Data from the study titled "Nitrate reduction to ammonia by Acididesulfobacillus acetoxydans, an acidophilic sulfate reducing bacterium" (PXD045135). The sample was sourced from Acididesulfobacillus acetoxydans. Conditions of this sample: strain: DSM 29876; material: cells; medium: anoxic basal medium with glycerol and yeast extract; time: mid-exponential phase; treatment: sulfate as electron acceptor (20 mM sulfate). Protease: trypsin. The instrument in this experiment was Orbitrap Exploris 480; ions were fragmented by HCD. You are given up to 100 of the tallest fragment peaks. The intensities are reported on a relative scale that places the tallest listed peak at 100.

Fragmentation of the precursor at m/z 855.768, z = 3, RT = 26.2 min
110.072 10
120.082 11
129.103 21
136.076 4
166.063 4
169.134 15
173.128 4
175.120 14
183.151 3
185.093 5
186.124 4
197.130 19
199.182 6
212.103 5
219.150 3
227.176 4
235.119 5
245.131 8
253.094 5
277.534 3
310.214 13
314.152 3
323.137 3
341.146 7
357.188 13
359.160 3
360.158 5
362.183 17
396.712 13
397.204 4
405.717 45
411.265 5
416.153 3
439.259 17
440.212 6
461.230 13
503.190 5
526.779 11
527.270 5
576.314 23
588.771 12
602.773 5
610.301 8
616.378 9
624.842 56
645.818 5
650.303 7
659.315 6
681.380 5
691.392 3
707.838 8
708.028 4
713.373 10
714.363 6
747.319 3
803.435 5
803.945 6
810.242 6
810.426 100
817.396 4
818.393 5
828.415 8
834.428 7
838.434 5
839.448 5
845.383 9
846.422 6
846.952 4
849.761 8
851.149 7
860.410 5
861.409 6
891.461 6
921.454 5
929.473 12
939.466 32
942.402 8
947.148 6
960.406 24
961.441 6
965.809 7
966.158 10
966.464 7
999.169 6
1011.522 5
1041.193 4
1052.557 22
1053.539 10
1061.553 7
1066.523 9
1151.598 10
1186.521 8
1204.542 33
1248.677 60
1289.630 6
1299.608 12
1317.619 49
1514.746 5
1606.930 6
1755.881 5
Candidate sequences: {"EGATVSYHDPFIPVIEPHGGSTVR": "99%"}
Modified residues: none; Chemical formula: C115H173N31O36; Theoretical neutral mass: 2564.2660 Da; Backbone bonds with an ion: 13 of 23; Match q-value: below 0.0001; From protein: UDP-N-acetyl-D-glucosamine 6-dehydrogenase (DEACI_0263, A0A8S0XUQ6); Position in protein: 370-393; Residues the ladder does not order: E1-T4, V5-Y7, P10-F11, G19-V23
Labelled peaks:
imm H 110.072
imm F 120.082
imm Y 136.076
internal-PV-CO 169.134
y1 175.120
internal-PV 197.130
internal-PH 235.119
internal-PF 245.131
internal-HD 253.094
internal-IPV 310.214
b4-H2O 341.146
y7 2+ 357.188
b4 359.160
internal-DPF 360.158
y8-H2O 2+ 396.712
y8-NH3 2+ 397.204
y8 2+ 405.717
internal-PVIE 439.259
b5-H2O 440.212
y9-H2O 2+ 461.230
internal-SYHD 503.190
y10 2+ 526.779
y6 576.314
b11 2+ 602.773
y12 2+ 624.842
b12-H2O 2+ 650.303
b12 2+ 659.315
y13 2+ 681.380
b13 2+ 707.838
y7 713.373
y15 2+ 803.435
y8 810.426
b8 845.383
p-H2O 3+ 849.761
y9-H2O 921.454
y17 2+ 929.473
y9 939.466
b9-H2O 942.402
b9 960.406
y10 1052.557
y11 1151.598
b11-H2O 1186.521
b11 1204.542
y12 1248.677
a12 1289.630
b12-H2O 1299.608
b12 1317.619
b16 1755.881